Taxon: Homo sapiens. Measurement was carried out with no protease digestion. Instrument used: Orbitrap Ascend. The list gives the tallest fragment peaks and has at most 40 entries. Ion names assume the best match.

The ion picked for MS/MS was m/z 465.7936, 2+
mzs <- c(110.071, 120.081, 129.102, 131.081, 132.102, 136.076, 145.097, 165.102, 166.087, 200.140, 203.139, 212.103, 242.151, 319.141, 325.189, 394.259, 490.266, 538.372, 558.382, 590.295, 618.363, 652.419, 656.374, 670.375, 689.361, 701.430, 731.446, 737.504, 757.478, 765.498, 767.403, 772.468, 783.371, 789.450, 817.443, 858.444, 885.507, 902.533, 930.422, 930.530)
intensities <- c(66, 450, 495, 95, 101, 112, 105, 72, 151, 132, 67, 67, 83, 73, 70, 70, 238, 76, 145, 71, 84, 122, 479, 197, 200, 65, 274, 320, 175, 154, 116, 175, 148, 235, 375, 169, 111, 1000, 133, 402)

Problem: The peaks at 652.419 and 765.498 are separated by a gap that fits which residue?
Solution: Gap 113.079: leucine or isoleucine (L/I), residue mass 113.084.

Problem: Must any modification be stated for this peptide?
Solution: No, none to report.

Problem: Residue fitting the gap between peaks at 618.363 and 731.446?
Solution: A residue mass of 113.084, that of leucine or isoleucine (L/I), matches the observed gap of 113.083.

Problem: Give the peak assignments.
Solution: y1 +F 166.087; y4 +PNI 490.266; y5 +K 618.363; y6 +I 731.446; b2 +AK 200.140; b5 +IKP 538.372; b6 +N 652.419; b7 +I 765.498; a7 737.504; PNI internal 325.189; imm F 120.081

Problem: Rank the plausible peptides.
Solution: AKIKPNIF
Confidence: 0.99

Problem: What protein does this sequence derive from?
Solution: Integrator complex subunit 1 (INTS1, Q8N201), residues 168 to 175.